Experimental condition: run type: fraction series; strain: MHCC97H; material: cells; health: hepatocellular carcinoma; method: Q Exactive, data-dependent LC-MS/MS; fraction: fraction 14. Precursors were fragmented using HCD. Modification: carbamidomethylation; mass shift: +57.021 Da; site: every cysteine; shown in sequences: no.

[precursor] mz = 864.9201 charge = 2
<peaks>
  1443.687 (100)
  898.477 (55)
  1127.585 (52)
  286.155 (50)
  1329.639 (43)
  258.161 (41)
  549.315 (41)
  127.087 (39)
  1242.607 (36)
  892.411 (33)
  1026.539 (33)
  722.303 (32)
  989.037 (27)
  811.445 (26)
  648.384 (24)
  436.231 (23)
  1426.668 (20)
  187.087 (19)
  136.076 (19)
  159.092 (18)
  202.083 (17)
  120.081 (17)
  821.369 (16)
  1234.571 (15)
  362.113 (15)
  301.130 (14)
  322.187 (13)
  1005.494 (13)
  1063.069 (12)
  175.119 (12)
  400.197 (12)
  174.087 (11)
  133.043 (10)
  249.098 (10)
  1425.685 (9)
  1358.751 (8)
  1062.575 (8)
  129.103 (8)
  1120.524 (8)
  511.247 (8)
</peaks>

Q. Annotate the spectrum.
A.
1443.687 → y12+
898.477 → y7+
1127.585 → y9+
286.155 → b2+
1329.639 → y11+
258.161 → a2+
549.315 → y4+
1242.607 → y10+
1026.539 → y8+
811.445 → y6+
648.384 → y5+
436.231 → y3+
1426.668 → y12-NH3+
136.076 → imm Y
159.092 → imm W
202.083 → NS internal
120.081 → imm F
301.130 → WN internal
322.187 → y2+
175.119 → y1+
400.197 → b3+
174.087 → NS-CO internal
1425.685 → y12-H2O+

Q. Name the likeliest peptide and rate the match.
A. VWNSDTQSYVLNFR
Confidence in the match: high
Another precursor seems to contribute: LAYFNDIAVGAVCCR, 2+, precursor 864.91. Ions: y6+ 722.303, y8+ 892.411, y9+ 1005.494, y10+ 1120.524, y11+ 1234.571